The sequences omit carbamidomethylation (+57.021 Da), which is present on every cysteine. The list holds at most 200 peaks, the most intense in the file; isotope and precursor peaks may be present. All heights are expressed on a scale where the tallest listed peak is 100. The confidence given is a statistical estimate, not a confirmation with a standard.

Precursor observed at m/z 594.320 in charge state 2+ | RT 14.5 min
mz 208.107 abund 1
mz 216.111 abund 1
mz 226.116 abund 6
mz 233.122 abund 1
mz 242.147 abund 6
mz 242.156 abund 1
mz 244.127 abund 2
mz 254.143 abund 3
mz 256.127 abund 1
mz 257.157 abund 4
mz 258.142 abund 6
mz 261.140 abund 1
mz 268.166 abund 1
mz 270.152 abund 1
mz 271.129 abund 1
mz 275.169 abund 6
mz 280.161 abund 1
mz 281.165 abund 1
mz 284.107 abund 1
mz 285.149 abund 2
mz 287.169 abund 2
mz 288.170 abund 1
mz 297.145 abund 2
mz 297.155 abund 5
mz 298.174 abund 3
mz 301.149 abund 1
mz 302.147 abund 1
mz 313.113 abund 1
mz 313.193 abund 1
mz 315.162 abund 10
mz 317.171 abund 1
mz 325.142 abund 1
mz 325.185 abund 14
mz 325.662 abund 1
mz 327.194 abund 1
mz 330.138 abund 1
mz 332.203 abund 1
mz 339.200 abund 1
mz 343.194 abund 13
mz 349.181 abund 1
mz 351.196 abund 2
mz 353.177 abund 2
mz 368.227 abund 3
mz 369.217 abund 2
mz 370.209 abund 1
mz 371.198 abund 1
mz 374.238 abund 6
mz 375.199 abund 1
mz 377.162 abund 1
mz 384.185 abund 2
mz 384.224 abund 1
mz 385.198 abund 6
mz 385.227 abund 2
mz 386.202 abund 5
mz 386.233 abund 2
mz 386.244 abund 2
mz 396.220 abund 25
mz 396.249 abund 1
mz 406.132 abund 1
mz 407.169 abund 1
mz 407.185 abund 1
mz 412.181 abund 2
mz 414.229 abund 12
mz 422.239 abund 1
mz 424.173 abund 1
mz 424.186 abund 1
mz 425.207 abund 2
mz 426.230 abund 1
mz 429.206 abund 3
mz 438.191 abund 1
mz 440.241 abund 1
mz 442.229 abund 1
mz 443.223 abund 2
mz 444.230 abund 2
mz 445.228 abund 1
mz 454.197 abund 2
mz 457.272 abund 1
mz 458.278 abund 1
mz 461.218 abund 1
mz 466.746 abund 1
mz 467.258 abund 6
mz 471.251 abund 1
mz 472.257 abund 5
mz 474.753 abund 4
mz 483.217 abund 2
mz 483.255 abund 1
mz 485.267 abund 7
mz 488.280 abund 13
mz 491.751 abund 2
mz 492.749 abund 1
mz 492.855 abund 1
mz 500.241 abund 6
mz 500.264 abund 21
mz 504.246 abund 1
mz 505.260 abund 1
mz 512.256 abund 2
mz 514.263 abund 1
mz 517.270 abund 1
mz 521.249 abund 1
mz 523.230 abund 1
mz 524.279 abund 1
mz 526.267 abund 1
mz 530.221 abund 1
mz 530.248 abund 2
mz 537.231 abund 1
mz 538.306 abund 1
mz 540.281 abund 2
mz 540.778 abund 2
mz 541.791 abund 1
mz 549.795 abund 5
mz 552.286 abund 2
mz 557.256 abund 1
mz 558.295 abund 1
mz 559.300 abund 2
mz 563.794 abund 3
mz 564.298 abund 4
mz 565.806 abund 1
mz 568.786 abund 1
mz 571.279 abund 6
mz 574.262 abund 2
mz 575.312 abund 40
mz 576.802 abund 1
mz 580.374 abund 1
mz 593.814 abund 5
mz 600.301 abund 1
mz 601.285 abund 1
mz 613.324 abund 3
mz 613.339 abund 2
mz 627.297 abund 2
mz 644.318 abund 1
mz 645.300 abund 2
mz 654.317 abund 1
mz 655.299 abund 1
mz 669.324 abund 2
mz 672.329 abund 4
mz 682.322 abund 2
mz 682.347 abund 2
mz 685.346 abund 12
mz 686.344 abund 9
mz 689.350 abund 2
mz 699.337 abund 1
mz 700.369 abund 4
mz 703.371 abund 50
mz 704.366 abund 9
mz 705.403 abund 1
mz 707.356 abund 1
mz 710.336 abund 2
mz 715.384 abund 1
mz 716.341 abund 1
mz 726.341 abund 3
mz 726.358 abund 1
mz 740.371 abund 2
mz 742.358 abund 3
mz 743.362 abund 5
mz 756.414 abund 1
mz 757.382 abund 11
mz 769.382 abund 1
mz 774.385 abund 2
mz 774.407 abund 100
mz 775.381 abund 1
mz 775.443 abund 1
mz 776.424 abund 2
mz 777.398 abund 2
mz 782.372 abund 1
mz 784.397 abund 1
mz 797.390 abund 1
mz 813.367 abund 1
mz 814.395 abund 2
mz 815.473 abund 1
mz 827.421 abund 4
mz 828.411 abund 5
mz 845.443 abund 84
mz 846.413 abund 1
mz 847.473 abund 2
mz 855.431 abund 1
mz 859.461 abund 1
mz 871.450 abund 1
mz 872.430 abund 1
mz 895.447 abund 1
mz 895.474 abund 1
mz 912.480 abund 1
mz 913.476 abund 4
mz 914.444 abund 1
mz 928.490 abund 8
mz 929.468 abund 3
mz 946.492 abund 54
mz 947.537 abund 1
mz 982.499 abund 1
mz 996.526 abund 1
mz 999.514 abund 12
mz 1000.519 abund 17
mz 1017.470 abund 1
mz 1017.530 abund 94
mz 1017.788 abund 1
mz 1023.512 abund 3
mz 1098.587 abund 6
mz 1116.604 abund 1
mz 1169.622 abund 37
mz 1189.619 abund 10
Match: AVATAAQSNVQK (very high)
Modifications: none | Molecular formula: C49H86N16O18 | Intensity explained: 71% | Protein match: Parvulin-like PPIase (CCNA_01971, A0A0H3C975) | Species: Caulobacter vibrioides | Neutral mass: 1186.625 Da | Peptide ends: one end was not made by the enzyme | Order taken from the database: Q11-K12
Assignments: ATA-H2O internal (226.116), b3 (242.147), ATA internal (244.127), y2-H2O (257.157), y2-NH3 (258.142), y2 (275.169), SNV internal (301.149), ATAA internal (315.162), b4-H2O (325.185), QSN internal (330.138), b4 (343.194), y3 (374.238), b5-H2O (396.220), b5 (414.229), QSNV internal (429.206), a6 (457.272), b6-H2O (467.258), y4-NH3 (471.251), b6 (485.267), y4 (488.280), y10-H2O^2 (500.264), y11-H2O^2 (549.795), y5-NH3 (558.295), y5 (575.312), b7 (613.324), b8-H2O (682.347), y6-H2O (685.346), y6-H2O isotope (686.344), b8 (700.369), y6 (703.371), y7-NH3 (757.382), y7 (774.407), b9-NH3 (797.390), b9 (814.395), y8-H2O (827.421), y8-NH3 (828.411), y8 (845.443), b10-H2O (895.474), b10 (913.476), y9-H2O (928.490), y9-NH3 (929.468), y9 (946.492), y10-H2O (999.514), y10-NH3 (1000.519), y10 (1017.530), b11-H2O (1023.512), y11-H2O (1098.587), y11 (1116.604)

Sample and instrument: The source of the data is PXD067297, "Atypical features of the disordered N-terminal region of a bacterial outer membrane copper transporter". Sample species: Caulobacter vibrioides NA1000. Experimental condition: strain: NA1000; medium: PYE. Protein cleavage by trypsin. Data were collected on timsTOF Pro.